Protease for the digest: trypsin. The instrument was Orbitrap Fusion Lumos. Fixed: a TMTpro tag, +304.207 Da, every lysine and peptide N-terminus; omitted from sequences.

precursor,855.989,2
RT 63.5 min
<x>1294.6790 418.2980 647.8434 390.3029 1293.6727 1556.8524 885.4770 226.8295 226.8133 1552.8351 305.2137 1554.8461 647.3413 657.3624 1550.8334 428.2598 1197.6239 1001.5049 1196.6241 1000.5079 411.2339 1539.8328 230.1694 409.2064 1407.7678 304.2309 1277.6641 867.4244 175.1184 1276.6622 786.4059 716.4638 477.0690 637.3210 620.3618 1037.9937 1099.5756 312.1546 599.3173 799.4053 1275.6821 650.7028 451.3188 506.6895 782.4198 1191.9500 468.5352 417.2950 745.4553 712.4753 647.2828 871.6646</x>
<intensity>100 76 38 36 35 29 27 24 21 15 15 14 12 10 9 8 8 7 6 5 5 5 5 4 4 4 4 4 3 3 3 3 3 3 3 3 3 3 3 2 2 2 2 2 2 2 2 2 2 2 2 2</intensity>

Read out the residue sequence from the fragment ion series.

A precursor at m/z 855.989 with charge 2+ means a neutral mass of 1709.963 Da.

From a start of water plus a proton (19.018), the y ions read from the C-terminal end:
y1 175.1184: +156.1006 = R
y? 428.2598: +253.1414 = possibly P + R
y? 657.3624: +229.1026 = possibly Q + T
y? 786.4059: +129.0435 = E
y? 885.4770: +99.0711 = V
y? 1000.5079: +115.0309 = D
y? 1099.5756: +99.0677 = V
y? 1196.6241: +97.0485 = P
y? 1293.6727: +97.0486 = P
The last y ion falls 417.30 short of MH+, which corresponds to L/I with the terminal +304.21

From these steps alone: LPPVDVE<229.1026><253.1414>R. Each L may be isoleucine.

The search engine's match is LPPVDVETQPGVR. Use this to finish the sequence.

- TQ: calculated 229.106, observed 229.1026
- PGV: calculated 253.143, observed 253.1414
Peptide mass: 1709.964 Da (calculated).

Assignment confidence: 0.99
Annotated peaks:
- 175.1184: y(1)
- 428.2598: y(4)
- 657.3624: y(6)
- 786.4059: y(7)
- 885.4770: y(8)
- 1000.5079: y(9)
- 1099.5756: y(10)
- 1196.6241: y(11)
- 1293.6727: y(12)
- 647.3413: y(12)²⁺
- 418.2980: b(1)
- 411.2339: y(4)-NH3
- 1276.6622: y(12)-NH3
- 390.3029: a(1)
- 312.1546: int(PVD)
- 409.2064: int(PPVD)
- 637.3210: int(PPVDVE)
- 305.2137: tag ion
- 1197.6239: y(11)+i
- 1277.6641: y(12)-NH3+i